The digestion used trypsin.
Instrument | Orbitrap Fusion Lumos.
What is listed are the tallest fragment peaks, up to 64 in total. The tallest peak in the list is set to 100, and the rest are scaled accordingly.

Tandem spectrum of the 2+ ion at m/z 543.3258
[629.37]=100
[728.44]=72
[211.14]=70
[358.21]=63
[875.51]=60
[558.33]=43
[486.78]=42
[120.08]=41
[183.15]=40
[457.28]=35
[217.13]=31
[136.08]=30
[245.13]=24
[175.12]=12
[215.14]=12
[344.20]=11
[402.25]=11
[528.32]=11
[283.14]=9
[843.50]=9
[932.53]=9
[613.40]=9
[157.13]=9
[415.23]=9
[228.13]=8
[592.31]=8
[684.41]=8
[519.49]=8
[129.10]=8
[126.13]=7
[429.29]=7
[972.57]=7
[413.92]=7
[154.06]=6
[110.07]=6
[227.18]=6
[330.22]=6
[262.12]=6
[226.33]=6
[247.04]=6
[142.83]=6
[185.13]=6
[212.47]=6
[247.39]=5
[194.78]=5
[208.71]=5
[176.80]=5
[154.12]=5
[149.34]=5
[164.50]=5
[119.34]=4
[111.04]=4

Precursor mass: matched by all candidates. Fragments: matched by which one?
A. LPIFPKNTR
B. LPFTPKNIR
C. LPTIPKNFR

Selected: B, LPFTPKNIR. How many b and y ions match? 5 for A, 9 for B and 5 for C.

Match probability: 0.95
Assigned peaks: 120.08 F immonium; 175.12 y1; 183.15 a2; 211.14 b2; 217.13 internal-PF-CO; 228.13 internal-NI; 245.13 internal-PF; 330.22 a3; 358.21 b3; 402.25 y3; 486.78 y8++; 684.41 b6; 728.44 y6; 875.51 y7; 972.57 y8